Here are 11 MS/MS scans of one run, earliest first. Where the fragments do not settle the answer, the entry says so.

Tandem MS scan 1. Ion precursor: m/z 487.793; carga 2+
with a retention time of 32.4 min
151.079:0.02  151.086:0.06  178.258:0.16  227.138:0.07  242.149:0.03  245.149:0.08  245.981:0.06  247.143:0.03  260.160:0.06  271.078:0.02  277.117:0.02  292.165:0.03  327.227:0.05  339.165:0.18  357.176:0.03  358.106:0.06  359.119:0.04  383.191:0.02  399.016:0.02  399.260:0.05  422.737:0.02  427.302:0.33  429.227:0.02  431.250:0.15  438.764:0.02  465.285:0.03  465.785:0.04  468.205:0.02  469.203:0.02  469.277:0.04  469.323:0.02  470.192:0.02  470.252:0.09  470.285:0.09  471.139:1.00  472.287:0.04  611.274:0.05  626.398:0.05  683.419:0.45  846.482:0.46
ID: none found

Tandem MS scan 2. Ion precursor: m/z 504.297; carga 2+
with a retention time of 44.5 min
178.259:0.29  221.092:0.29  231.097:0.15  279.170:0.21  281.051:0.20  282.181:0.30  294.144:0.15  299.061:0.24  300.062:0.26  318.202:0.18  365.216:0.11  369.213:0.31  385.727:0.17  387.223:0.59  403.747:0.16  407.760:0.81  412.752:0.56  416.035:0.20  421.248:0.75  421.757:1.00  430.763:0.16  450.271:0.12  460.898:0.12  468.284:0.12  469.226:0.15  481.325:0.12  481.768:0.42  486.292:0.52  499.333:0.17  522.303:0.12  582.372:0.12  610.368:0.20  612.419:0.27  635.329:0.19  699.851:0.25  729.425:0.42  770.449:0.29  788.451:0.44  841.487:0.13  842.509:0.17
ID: RTKITELF - favoured, 70%
What each peak is:
178.259:0.29(unassigned)  221.092:0.29(unassigned)  231.097:0.15(unassigned)  279.170:0.21(y2)  281.051:0.20(unassigned)  282.181:0.30(unassigned)  294.144:0.15(unassigned)  299.061:0.24(unassigned)  300.062:0.26(unassigned)  318.202:0.18(unassigned)  365.216:0.11(b6(2+))  369.213:0.31(unassigned)  385.727:0.17(unassigned)  387.223:0.59(unassigned)  403.747:0.16(unassigned)  407.760:0.81(unassigned)  412.752:0.56(b7-H2O(2+))  416.035:0.20(unassigned)  421.248:0.75(unassigned)  421.757:1.00(b7(2+))  430.763:0.16(unassigned)  450.271:0.12(unassigned)  460.898:0.12(unassigned)  468.284:0.12(unassigned)  469.226:0.15(unassigned)  481.325:0.12(b4-H2O)  481.768:0.42(unassigned)  486.292:0.52(unassigned)  499.333:0.17(b4)  522.303:0.12(unassigned)  582.372:0.12(b5-H2O)  610.368:0.20(unassigned)  612.419:0.27(unassigned)  635.329:0.19(unassigned)  699.851:0.25(unassigned)  729.425:0.42(b6)  770.449:0.29(unassigned)  788.451:0.44(unassigned)  841.487:0.13(unassigned)  842.509:0.17(b7)

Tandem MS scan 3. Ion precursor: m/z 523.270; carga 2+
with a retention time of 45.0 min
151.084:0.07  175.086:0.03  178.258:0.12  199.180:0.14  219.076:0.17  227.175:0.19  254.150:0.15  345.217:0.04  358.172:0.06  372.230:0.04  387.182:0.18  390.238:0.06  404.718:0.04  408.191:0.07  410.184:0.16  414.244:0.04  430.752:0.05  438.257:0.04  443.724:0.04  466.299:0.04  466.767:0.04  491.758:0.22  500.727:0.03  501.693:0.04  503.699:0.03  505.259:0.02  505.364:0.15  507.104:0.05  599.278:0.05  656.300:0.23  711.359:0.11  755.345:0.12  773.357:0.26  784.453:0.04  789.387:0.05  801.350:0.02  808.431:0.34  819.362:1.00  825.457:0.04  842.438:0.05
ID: LLYGGDLHSA - favoured, 70%; alternatively ILYGHTNEV - outside chance, 20%
What each peak is under the best match:
151.084:0.07(unassigned)  175.086:0.03(unassigned)  178.258:0.12(unassigned)  199.180:0.14(a2)  219.076:0.17(unassigned)  227.175:0.19(b2)  254.150:0.15(unassigned)  345.217:0.04(unassigned)  358.172:0.06(unassigned)  372.230:0.04(b3-H2O)  387.182:0.18(unassigned)  390.238:0.06(b3)  404.718:0.04(unassigned)  408.191:0.07(unassigned)  410.184:0.16(y8(2+))  414.244:0.04(unassigned)  430.752:0.05(unassigned)  438.257:0.04(unassigned)  443.724:0.04(unassigned)  466.299:0.04(unassigned)  466.767:0.04(unassigned)  491.758:0.22(unassigned)  500.727:0.03(unassigned)  501.693:0.04(unassigned)  503.699:0.03(unassigned)  505.259:0.02(unassigned)  505.364:0.15(unassigned)  507.104:0.05(unassigned)  599.278:0.05(y6)  656.300:0.23(y7)  711.359:0.11(unassigned)  755.345:0.12(unassigned)  773.357:0.26(unassigned)  784.453:0.04(unassigned)  789.387:0.05(unassigned)  801.350:0.02(y8-H2O)  808.431:0.34(unassigned)  819.362:1.00(y8)  825.457:0.04(unassigned)  842.438:0.05(unassigned)

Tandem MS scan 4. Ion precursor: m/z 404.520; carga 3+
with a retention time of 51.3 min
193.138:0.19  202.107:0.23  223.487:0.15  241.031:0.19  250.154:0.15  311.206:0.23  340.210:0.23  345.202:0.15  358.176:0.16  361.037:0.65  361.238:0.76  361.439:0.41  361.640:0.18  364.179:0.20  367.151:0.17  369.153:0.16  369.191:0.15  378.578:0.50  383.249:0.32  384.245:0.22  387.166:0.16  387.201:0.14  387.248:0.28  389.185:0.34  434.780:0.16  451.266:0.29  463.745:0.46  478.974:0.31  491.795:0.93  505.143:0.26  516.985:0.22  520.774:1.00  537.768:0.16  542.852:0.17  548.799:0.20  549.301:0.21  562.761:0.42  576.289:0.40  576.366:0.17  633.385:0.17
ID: no peptide assigned

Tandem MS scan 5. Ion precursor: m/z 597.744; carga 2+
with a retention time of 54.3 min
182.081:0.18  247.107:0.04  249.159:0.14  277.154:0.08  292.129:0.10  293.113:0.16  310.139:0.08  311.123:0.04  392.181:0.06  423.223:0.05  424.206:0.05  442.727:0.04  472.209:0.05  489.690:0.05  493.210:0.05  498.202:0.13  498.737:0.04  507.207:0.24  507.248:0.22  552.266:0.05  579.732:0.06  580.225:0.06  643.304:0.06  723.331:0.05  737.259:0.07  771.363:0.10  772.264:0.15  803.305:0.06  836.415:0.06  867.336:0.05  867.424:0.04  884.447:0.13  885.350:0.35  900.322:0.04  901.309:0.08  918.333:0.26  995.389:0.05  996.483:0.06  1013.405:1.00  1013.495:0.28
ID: unidentified
Some peaks fit a peptide that may have been co-isolated: QTELGNQLEY/2 at m/z 597.79, with 182.081 y1 | 311.123 y2 | 424.206 y3 | 552.266 y4 | 643.304 b6 | 723.331 y6 | 771.363 b7 | 836.415 y7 | 884.447 b8 | 1013.495 b9

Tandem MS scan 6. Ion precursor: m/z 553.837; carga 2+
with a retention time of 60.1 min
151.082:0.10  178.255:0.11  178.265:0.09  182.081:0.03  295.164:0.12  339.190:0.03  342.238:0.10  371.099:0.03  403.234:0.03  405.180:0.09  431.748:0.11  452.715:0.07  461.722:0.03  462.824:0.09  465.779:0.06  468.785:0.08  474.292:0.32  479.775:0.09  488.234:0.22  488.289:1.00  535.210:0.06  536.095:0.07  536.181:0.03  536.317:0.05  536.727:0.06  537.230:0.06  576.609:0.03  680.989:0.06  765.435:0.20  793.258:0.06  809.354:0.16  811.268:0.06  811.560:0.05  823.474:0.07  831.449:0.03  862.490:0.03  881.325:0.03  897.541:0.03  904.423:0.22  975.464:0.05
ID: GLLNRPNPLL - probable, 90%
What each peak is:
151.082:0.10(unassigned)  178.255:0.11(unassigned)  178.265:0.09(unassigned)  182.081:0.03(unassigned)  295.164:0.12(unassigned)  339.190:0.03(unassigned)  342.238:0.10(y3)  371.099:0.03(unassigned)  403.234:0.03(unassigned)  405.180:0.09(unassigned)  431.748:0.11(b8(2+))  452.715:0.07(unassigned)  461.722:0.03(unassigned)  462.824:0.09(unassigned)  465.779:0.06(unassigned)  468.785:0.08(y8(2+))  474.292:0.32(unassigned)  479.775:0.09(b9-NH3(2+))  488.234:0.22(unassigned)  488.289:1.00(b9(2+))  535.210:0.06(unassigned)  536.095:0.07(unassigned)  536.181:0.03(unassigned)  536.317:0.05(unassigned)  536.727:0.06(unassigned)  537.230:0.06(unassigned)  576.609:0.03(unassigned)  680.989:0.06(unassigned)  765.435:0.20(b7)  793.258:0.06(unassigned)  809.354:0.16(unassigned)  811.268:0.06(unassigned)  811.560:0.05(unassigned)  823.474:0.07(y7)  831.449:0.03(unassigned)  862.490:0.03(b8)  881.325:0.03(unassigned)  897.541:0.03(unassigned)  904.423:0.22(unassigned)  975.464:0.05(unassigned)

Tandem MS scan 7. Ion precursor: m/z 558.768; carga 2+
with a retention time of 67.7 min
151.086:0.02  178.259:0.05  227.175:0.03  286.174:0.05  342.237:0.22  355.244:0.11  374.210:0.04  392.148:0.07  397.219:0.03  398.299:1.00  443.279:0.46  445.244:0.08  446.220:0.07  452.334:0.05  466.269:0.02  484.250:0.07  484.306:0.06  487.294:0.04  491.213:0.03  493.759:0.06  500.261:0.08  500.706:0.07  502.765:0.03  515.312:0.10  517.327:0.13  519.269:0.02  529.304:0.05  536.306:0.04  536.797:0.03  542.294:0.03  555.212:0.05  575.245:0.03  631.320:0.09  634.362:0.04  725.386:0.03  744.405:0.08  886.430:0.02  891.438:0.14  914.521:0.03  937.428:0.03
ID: YLVSVYPEM(ox) - uncertain, 55%
What each peak is:
151.086:0.02(unassigned)  178.259:0.05(unassigned)  227.175:0.03(unassigned)  286.174:0.05(unassigned)  342.237:0.22(unassigned)  355.244:0.11(unassigned)  374.210:0.04(unassigned)  392.148:0.07(y3)  397.219:0.03(unassigned)  398.299:1.00(unassigned)  443.279:0.46(unassigned)  445.244:0.08(b4-H2O)  446.220:0.07(unassigned)  452.334:0.05(unassigned)  466.269:0.02(unassigned)  484.250:0.07(unassigned)  484.306:0.06(unassigned)  487.294:0.04(unassigned)  491.213:0.03(y4-CH4SO)  493.759:0.06(unassigned)  500.261:0.08(unassigned)  500.706:0.07(unassigned)  502.765:0.03(unassigned)  515.312:0.10(unassigned)  517.327:0.13(unassigned)  519.269:0.02(unassigned)  529.304:0.05(unassigned)  536.306:0.04(unassigned)  536.797:0.03(unassigned)  542.294:0.03(unassigned)  555.212:0.05(y4)  575.245:0.03(unassigned)  631.320:0.09(unassigned)  634.362:0.04(unassigned)  725.386:0.03(b6)  744.405:0.08(unassigned)  886.430:0.02(unassigned)  891.438:0.14(unassigned)  914.521:0.03(unassigned)  937.428:0.03(unassigned)

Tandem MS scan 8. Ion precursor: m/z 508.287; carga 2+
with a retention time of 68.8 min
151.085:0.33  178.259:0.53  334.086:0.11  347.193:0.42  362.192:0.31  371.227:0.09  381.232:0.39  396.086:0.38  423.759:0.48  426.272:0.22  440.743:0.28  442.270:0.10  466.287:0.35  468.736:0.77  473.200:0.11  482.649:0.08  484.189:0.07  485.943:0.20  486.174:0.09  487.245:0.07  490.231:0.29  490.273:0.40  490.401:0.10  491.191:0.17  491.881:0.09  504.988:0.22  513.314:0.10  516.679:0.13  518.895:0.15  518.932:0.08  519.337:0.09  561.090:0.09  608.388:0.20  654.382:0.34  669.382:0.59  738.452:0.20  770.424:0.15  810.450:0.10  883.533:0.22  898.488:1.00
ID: VLVEDLTQV - uncertain, 50%
What each peak is:
151.085:0.33(unassigned)  178.259:0.53(unassigned)  334.086:0.11(unassigned)  347.193:0.42(y3)  362.192:0.31(unassigned)  371.227:0.09(unassigned)  381.232:0.39(unassigned)  396.086:0.38(unassigned)  423.759:0.48(unassigned)  426.272:0.22(unassigned)  440.743:0.28(unassigned)  442.270:0.10(y4-H2O)  466.287:0.35(unassigned)  468.736:0.77(unassigned)  473.200:0.11(unassigned)  482.649:0.08(unassigned)  484.189:0.07(unassigned)  485.943:0.20(unassigned)  486.174:0.09(unassigned)  487.245:0.07(unassigned)  490.231:0.29(unassigned)  490.273:0.40(unassigned)  490.401:0.10(unassigned)  491.191:0.17(unassigned)  491.881:0.09(unassigned)  504.988:0.22(unassigned)  513.314:0.10(unassigned)  516.679:0.13(unassigned)  518.895:0.15(unassigned)  518.932:0.08(unassigned)  519.337:0.09(unassigned)  561.090:0.09(unassigned)  608.388:0.20(unassigned)  654.382:0.34(unassigned)  669.382:0.59(b6)  738.452:0.20(unassigned)  770.424:0.15(b7)  810.450:0.10(unassigned)  883.533:0.22(unassigned)  898.488:1.00(b8)

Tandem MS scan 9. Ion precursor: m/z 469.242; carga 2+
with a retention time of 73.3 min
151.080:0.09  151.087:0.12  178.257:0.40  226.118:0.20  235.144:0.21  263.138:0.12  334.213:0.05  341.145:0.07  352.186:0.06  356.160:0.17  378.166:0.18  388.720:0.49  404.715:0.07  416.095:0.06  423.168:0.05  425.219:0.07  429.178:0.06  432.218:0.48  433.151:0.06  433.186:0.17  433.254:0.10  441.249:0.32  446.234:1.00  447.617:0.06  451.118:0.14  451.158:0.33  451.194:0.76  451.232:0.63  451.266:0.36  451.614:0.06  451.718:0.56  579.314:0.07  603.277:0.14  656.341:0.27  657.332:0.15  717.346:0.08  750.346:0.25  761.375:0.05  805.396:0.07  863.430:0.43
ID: not identified

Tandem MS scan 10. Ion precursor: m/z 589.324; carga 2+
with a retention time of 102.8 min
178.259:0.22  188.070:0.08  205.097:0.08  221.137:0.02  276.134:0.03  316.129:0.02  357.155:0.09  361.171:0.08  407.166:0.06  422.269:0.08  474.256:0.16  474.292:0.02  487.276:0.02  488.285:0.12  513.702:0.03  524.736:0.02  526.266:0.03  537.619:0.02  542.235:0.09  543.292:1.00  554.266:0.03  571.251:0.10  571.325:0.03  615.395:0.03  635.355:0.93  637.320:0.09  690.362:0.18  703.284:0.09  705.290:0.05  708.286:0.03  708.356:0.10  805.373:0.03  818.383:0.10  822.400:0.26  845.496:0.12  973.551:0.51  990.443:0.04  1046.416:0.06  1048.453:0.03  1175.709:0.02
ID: VIFQFPLQW - probable, 90%
What each peak is:
178.259:0.22(unassigned)  188.070:0.08(unassigned)  205.097:0.08(y1)  221.137:0.02(unassigned)  276.134:0.03(FQ internal)  316.129:0.02(y2-NH3)  357.155:0.09(unassigned)  361.171:0.08(unassigned)  407.166:0.06(unassigned)  422.269:0.08(unassigned)  474.256:0.16(unassigned)  474.292:0.02(unassigned)  487.276:0.02(unassigned)  488.285:0.12(b4)  513.702:0.03(unassigned)  524.736:0.02(unassigned)  526.266:0.03(y4-NH3)  537.619:0.02(unassigned)  542.235:0.09(unassigned)  543.292:1.00(y4)  554.266:0.03(unassigned)  571.251:0.10(unassigned)  571.325:0.03(unassigned)  615.395:0.03(unassigned)  635.355:0.93(b5)  637.320:0.09(unassigned)  690.362:0.18(y5)  703.284:0.09(unassigned)  705.290:0.05(unassigned)  708.286:0.03(unassigned)  708.356:0.10(unassigned)  805.373:0.03(unassigned)  818.383:0.10(unassigned)  822.400:0.26(unassigned)  845.496:0.12(b7)  973.551:0.51(b8)  990.443:0.04(unassigned)  1046.416:0.06(unassigned)  1048.453:0.03(unassigned)  1175.709:0.02(unassigned)

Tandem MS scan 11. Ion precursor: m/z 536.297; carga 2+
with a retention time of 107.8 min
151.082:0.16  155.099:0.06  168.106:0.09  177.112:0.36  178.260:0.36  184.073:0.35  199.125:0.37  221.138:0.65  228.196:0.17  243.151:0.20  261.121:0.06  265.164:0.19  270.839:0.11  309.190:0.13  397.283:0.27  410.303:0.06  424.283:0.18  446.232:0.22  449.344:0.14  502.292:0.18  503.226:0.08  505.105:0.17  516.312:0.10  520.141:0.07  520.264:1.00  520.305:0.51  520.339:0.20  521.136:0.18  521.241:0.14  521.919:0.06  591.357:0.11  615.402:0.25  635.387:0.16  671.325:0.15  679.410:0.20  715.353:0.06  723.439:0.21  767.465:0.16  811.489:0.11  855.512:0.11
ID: none found

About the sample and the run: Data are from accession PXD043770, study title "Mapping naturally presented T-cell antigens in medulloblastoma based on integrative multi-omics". The sample analysed here came from Homo sapiens. Sample details: material: brain tumor tissue; clinical group: medulloblastoma; extract: HLA class I immunoprecipitation (W6/32). No protease digestion was performed before the peptides were measured. MS instrument: Orbitrap Fusion Lumos | fragmentation: CID.